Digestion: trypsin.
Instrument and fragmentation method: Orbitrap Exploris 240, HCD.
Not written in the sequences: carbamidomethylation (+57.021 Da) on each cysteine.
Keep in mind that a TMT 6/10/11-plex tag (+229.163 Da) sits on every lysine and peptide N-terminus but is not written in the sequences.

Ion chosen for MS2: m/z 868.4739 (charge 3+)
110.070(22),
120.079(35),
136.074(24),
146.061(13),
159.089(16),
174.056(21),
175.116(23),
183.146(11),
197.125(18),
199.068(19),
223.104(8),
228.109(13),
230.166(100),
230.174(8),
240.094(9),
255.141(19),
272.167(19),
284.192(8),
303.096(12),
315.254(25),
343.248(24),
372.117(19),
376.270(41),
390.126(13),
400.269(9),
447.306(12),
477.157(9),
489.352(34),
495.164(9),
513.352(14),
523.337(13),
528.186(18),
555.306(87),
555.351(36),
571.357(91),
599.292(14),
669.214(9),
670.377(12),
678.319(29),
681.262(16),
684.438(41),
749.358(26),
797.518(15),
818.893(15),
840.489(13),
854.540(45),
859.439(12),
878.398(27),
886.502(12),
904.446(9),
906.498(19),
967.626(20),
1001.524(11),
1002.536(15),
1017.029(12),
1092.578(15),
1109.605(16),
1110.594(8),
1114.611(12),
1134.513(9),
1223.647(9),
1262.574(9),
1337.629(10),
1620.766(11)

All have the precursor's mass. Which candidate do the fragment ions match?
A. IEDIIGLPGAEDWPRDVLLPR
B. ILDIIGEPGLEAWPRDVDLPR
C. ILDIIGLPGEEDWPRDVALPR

C

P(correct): 99%
Fragment annotation: Imm-W (159.089); y1 (175.116); whole tag (230.166); y2-NH3 (255.141); y2 (272.167); IIG internal (284.192); a1 (315.254); b1 (343.248); PGEED internal (528.186); y9(2+) (555.306); y5 (555.351); b3 (571.357); y6 (670.377); b4 (684.438); b5 (797.518); y14(2+) (818.893); b6 (854.540); y8-NH3 (906.498); b7 (967.626); y18(2+) (1017.029); y9-NH3 (1092.578); y9 (1109.605)